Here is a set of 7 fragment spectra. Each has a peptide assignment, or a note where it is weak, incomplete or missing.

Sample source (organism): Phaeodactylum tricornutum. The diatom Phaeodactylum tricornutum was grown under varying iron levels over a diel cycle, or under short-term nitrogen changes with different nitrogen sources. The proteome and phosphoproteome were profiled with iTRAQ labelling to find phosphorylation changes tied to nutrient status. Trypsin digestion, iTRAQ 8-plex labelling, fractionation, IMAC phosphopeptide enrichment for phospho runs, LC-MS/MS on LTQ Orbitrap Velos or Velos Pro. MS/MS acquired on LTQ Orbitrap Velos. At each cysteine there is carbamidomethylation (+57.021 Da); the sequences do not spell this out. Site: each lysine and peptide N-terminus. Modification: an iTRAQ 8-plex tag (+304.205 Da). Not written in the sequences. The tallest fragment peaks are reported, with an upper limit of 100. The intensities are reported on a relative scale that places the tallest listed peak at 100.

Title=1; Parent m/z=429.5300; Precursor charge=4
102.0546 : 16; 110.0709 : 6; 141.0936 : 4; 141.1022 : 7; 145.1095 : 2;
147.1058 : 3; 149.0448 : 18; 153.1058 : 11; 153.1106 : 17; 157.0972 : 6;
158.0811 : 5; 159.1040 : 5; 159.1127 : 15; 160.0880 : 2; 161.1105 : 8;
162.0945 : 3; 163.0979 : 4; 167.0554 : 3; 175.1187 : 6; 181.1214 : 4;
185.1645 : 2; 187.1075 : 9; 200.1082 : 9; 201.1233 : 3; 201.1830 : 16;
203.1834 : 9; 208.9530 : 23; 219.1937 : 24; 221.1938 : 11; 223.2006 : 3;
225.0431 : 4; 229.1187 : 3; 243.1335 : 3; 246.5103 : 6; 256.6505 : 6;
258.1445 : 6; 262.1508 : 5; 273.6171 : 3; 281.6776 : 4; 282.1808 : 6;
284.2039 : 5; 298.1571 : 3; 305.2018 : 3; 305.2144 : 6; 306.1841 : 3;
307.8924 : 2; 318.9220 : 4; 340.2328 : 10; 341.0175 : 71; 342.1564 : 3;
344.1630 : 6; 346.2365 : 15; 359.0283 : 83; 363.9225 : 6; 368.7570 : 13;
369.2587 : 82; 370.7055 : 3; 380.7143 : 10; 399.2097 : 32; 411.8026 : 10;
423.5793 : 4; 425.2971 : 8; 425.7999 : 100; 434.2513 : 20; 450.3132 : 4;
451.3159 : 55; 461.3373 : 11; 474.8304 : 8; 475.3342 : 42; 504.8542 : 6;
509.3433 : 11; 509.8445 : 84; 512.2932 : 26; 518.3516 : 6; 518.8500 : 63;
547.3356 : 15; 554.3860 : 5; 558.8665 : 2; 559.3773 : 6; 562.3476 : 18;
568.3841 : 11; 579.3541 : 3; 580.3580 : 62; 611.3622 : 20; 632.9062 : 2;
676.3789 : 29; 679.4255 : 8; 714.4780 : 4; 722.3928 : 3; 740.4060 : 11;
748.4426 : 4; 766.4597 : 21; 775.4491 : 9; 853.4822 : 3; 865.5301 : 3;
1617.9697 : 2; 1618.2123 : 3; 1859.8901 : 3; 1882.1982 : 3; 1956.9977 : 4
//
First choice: KLVSVEK
Estimated probability: 0.99
Not ruled out: n/a
Monoisotopic mass: 1714.1121 Da; Neutral mass: 1714.091 Da
Fragment matches: {"imm E": 102.0546, "internal VS-CO": 159.1127, "internal VS": 187.1075, "internal VE-CO": 201.1233, "internal VE": 229.1187, "y2-H2O++": 281.6776, "tag ion": 305.2144, "b1++": 369.2587, "b2++": 425.7999, "y1": 451.3159, "b3++": 475.3342, "b4-H2O++": 509.8445, "b4++": 518.8500, "b5-H2O++": 559.3773, "y2-H2O": 562.3476, "b5++": 568.3841, "y2": 580.3580, "b6++": 632.9062, "y3": 679.4255, "y4-H2O": 748.4426, "y4": 766.4597, "y5": 865.5301}

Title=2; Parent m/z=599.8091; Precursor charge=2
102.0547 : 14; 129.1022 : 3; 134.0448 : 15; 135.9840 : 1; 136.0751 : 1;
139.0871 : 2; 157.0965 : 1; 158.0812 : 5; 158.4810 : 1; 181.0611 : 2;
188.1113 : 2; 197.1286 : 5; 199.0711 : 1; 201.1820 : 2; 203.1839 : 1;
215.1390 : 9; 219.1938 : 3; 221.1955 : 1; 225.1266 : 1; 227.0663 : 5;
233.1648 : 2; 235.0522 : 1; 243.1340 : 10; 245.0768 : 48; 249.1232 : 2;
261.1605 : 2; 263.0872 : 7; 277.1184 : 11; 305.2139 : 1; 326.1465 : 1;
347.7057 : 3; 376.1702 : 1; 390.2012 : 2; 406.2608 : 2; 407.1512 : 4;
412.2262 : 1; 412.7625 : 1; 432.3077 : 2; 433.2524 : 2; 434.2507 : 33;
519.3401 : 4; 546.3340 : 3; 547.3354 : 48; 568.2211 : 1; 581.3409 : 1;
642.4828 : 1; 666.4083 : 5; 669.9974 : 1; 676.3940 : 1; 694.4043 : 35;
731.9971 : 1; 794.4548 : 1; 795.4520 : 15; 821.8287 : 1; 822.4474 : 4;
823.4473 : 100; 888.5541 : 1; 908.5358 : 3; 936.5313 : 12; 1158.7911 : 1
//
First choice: unassigned
Neutral mass: 1197.604 Da

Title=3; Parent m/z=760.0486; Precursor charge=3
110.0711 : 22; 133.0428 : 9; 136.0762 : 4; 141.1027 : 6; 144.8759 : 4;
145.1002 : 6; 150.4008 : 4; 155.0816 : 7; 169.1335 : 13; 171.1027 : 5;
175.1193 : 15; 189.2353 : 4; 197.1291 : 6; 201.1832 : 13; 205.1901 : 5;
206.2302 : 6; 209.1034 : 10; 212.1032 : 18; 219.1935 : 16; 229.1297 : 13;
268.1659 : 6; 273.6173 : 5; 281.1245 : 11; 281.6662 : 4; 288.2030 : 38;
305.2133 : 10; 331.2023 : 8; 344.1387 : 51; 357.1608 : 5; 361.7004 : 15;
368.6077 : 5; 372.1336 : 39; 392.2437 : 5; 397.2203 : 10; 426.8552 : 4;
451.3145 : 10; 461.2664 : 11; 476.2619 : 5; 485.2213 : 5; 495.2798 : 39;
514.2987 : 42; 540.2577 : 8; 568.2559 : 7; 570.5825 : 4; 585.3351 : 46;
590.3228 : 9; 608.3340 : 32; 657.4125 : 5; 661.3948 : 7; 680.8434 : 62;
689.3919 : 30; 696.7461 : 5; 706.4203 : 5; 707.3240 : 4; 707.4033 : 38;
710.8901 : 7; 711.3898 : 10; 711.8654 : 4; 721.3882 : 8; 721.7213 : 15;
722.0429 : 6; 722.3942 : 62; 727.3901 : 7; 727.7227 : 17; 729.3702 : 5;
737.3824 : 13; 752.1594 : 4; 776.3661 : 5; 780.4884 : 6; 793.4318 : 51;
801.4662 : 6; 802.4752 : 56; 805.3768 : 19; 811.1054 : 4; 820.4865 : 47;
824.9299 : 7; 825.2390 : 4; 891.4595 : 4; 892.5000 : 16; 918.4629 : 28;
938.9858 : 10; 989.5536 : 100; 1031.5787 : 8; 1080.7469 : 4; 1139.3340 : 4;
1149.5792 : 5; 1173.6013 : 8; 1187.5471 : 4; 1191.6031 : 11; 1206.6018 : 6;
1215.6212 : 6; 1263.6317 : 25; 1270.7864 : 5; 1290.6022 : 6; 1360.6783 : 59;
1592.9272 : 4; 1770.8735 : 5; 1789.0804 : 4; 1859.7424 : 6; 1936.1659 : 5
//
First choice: SS[Phospho]FVLPGGCPVAHAPELR
Estimated probability: 0.95
Not ruled out: n/a
Monoisotopic mass: 2277.1284 Da; Neutral mass: 2277.124 Da
Fragment matches: {"imm H": 110.0711, "imm C(cam)": 133.0428, "internal PG": 155.0816, "internal PV-CO": 169.1335, "y1": 175.1193, "internal PV": 197.1291, "internal AH": 209.1034, "internal PGG": 212.1032, "internal LPG": 268.1659, "y2": 288.2030, "tag ion": 305.2133, "internal CPV": 357.1608, "y6++": 361.7004, "internal PGGC": 372.1336, "b1": 392.2437, "y7++": 397.2203, "b2-H3PO4": 461.2664, "internal PVAHA": 476.2619, "y9++": 495.2798, "y4": 514.2987, "internal PGGCPV": 568.2559, "y5": 585.3351, "b3-H3PO4": 608.3340, "y13++": 680.8434, "b4-H3PO4": 707.4033, "y6": 722.3942, "parent-H3PO4+++": 727.3901, "parent-H3PO4+++ M+1": 727.7227, "y14++": 737.3824, "y7": 793.4318, "b4": 805.3768, "b5-H3PO4": 820.4865, "y8": 892.5000, "b5": 918.4629, "y9": 989.5536, "b8-H3PO4": 1031.5787, "y10": 1149.5792, "b9-H3PO4": 1191.6031, "y11": 1206.6018, "y12": 1263.6317, "y13": 1360.6783}

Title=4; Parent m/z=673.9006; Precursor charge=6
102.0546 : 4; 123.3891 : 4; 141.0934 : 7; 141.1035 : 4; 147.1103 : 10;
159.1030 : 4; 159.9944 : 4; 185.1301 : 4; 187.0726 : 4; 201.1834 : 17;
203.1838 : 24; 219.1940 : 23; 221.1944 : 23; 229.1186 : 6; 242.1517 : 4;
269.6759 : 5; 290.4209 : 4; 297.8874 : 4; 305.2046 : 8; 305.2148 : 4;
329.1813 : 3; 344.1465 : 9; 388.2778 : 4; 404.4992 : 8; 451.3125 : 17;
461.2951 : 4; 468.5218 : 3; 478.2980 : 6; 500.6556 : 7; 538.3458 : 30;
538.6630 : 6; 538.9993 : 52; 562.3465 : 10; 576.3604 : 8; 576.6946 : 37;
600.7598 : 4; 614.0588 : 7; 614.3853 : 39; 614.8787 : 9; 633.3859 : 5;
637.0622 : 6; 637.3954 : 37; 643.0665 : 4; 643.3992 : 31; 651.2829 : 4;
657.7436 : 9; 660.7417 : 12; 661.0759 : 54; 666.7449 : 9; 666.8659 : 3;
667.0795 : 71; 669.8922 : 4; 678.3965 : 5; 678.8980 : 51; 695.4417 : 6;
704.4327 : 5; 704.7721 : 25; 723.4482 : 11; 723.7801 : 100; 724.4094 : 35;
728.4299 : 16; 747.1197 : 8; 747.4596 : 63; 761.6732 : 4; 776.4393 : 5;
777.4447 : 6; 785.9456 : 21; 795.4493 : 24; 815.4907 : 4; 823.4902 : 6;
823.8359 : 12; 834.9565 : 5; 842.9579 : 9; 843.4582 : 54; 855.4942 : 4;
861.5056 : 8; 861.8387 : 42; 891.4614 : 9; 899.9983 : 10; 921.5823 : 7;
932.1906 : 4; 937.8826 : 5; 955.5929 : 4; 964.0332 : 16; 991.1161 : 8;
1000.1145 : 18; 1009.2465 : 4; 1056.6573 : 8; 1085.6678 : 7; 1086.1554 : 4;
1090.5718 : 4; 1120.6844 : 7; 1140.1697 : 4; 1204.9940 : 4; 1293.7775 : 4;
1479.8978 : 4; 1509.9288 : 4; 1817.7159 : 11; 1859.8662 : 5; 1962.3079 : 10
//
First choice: KTSAAKDILSAIGALDDVEKAGESK
Estimated probability: 0.99
Not ruled out: n/a
Monoisotopic mass: 4037.3602 Da; Neutral mass: 4037.360 Da
Fragment matches: {"imm E": 102.0546, "internal AI": 185.1301, "internal GE": 187.0726, "internal DI": 229.1186, "internal AIG": 242.1517, "y2++": 269.6759, "tag ion": 305.2148, "internal SAIG": 329.1813, "internal LDD": 344.1465, "y1": 451.3125, "b6+++": 500.6556, "y2": 538.3458, "b7+++": 538.9993, "internal EK": 562.3465, "b8+++": 576.6946, "internal EKA": 633.3859, "b10+++": 643.3992, "b11+++": 667.0795, "y7-H2O++": 669.8922, "y7++": 678.8980, "b12+++": 704.7721, "b13+++": 723.7801, "y4": 724.4094, "y8++": 728.4299, "b14+++": 747.4596, "internal DVEK": 776.4393, "y5-H2O": 777.4447, "y9++": 785.9456, "y5": 795.4493, "b16+++": 823.4902, "b16+++ M+1": 823.8359, "y10++": 843.4582, "b17+++": 861.8387, "y11++": 899.9983, "b19+++": 937.8826, "b10-H2O++": 955.5929, "y13++": 964.0332, "b11-H2O++": 991.1161, "b11++": 1000.1145, "b12++": 1056.6573, "b14++": 1120.6844}

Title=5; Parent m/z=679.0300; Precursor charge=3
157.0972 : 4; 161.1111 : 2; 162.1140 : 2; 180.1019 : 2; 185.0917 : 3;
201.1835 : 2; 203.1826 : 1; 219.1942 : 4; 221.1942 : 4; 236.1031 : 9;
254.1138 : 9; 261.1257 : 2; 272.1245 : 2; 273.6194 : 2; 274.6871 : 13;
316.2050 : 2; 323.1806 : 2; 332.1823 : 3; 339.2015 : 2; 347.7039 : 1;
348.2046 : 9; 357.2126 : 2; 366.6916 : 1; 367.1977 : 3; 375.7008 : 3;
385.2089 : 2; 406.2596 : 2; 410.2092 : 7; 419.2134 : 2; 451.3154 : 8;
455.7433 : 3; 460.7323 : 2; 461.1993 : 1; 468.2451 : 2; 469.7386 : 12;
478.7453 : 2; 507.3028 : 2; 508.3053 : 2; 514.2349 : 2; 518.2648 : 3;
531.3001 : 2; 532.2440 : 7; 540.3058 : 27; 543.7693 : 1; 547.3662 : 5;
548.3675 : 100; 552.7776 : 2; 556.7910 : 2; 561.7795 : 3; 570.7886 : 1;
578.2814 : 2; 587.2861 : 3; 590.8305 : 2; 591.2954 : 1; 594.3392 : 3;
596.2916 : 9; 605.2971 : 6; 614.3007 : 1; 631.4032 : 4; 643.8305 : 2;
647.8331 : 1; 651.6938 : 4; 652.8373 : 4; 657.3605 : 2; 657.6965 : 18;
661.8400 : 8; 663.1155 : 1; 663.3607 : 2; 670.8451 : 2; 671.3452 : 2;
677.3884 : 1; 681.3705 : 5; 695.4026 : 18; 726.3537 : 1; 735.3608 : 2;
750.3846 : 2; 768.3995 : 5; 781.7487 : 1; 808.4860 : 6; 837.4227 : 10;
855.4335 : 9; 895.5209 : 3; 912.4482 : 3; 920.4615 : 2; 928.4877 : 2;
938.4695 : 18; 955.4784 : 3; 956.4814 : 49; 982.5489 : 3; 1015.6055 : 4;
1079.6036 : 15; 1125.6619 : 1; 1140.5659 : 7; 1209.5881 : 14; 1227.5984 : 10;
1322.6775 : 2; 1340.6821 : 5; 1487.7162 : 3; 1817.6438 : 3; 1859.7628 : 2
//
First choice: NILYSLATCDEK
Estimated probability: 0.95
Not ruled out: n/a
Monoisotopic mass: 2034.0917 Da; Neutral mass: 2034.068 Da
Fragment matches: {"y3-H2O++": 339.2015, "y3++": 348.2046, "y4-H2O++": 419.2134, "y1": 451.3154, "y5-H2O++": 469.7386, "y5++": 478.7453, "y6++": 514.2349, "y7-H2O++": 561.7795, "y7++": 570.7886, "y8-H2O++": 605.2971, "y8++": 614.3007, "y3-H2O": 677.3884, "y3": 695.4026, "b4": 808.4860, "y4-H2O": 837.4227, "y4": 855.4335, "b5": 895.5209, "y5-H2O": 938.4695, "y5": 956.4814, "b7": 1079.6036, "y7": 1140.5659, "y8-H2O": 1209.5881, "y8": 1227.5984, "b9-H2O": 1322.6775, "b9": 1340.6821}

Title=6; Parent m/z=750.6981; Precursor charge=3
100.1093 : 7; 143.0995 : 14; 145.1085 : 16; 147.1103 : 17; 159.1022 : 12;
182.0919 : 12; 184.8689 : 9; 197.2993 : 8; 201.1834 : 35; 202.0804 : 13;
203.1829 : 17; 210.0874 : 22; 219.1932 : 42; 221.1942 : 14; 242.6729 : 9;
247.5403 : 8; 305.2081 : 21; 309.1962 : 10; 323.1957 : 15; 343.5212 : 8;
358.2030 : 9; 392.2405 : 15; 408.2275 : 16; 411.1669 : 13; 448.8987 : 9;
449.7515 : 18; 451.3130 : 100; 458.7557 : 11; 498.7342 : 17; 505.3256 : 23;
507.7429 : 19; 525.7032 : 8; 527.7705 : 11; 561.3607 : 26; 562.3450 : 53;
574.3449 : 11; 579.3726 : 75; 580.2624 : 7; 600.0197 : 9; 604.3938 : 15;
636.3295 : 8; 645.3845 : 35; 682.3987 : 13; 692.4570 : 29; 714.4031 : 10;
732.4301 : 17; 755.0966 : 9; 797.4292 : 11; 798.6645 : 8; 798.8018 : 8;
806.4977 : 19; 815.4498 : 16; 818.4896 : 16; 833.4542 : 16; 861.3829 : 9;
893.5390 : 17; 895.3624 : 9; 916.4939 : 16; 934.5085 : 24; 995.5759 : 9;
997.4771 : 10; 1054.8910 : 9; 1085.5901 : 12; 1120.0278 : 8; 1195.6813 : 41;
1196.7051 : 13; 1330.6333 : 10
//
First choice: SIS[Phospho]ASTTSS[Phospho]ASNIQK
Estimated probability: 0.35
Not ruled out: SIS[Phospho]ASTTS[Phospho]SASNIQK - 0.35; SIS[Phospho]ASTT[Phospho]SSASNIQK - 0.15
Neutral mass: 2249.072 Da
Fragment matches for the leading candidate: {"tag ion": 305.2081, "b1": 392.2405, "y1": 451.3130, "b2": 505.3256, "y2-H2O": 561.3607, "y2-NH3": 562.3450, "b3-H3PO4": 574.3449, "y2": 579.3726, "b4-H3PO4": 645.3845, "y3": 692.4570, "y4": 806.4977, "b6-H3PO4": 833.4542, "y5": 893.5390, "b7-H3PO4": 934.5085}

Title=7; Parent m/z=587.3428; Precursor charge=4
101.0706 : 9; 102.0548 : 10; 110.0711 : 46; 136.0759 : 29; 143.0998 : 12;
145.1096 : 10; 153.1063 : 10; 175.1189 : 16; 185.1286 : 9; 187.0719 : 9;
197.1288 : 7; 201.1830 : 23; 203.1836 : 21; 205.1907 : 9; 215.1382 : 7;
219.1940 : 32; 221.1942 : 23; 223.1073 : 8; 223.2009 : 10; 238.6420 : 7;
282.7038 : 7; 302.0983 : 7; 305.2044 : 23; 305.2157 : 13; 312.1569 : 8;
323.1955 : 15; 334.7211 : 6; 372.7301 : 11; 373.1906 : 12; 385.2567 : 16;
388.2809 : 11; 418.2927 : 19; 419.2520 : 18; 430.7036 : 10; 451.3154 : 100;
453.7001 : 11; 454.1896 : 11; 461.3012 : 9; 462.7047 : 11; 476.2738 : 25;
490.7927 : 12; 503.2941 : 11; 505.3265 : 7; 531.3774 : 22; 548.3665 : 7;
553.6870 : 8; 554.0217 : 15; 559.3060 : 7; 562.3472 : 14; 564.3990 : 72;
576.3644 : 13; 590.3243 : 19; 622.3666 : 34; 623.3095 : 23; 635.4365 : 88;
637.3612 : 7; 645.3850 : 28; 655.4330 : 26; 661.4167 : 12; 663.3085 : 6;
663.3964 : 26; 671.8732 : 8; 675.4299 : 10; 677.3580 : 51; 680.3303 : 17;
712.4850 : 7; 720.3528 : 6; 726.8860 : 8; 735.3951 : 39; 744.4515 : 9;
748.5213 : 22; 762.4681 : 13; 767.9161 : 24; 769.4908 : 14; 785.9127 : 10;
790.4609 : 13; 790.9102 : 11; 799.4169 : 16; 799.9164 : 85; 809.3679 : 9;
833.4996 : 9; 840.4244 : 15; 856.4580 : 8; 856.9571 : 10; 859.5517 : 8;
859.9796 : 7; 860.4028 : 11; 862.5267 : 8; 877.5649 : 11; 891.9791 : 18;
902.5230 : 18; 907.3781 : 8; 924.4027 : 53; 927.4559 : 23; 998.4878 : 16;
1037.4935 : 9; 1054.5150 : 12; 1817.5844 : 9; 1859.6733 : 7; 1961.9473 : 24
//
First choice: NGM[Oxidation]GEDLKEIALK
Estimated probability: 0.99
Not ruled out: n/a
Monoisotopic mass: 2345.3393 Da; Neutral mass: 2345.342 Da
Fragment matches: {"imm E": 102.0548, "y2++": 282.7038, "internal GED": 302.0983, "tag ion": 305.2157, "b1": 419.2520, "y1": 451.3154, "b2": 476.2738, "b3-CH4SO": 559.3060, "y2": 564.3990, "b3": 623.3095, "y3": 635.4365, "y6++": 655.4330, "internal DLK": 661.4167, "b4-NH3": 663.3085, "internal LKE": 675.4299, "b4": 680.3303, "b8-NH3++": 726.8860, "b8++": 735.3951, "y4": 748.5213, "y8++": 769.4908, "internal EDLK": 790.4609, "b9-H2O++": 790.9102, "b9++": 799.9164, "b5": 809.3679, "b10++": 856.4580, "b10++ M+1": 856.9571, "y5-H2O": 859.5517, "b6-CH4SO": 860.4028, "y10++": 862.5267, "y5": 877.5649, "b11++": 891.9791, "b6-NH3": 907.3781, "b6": 924.4027, "b7": 1037.4935}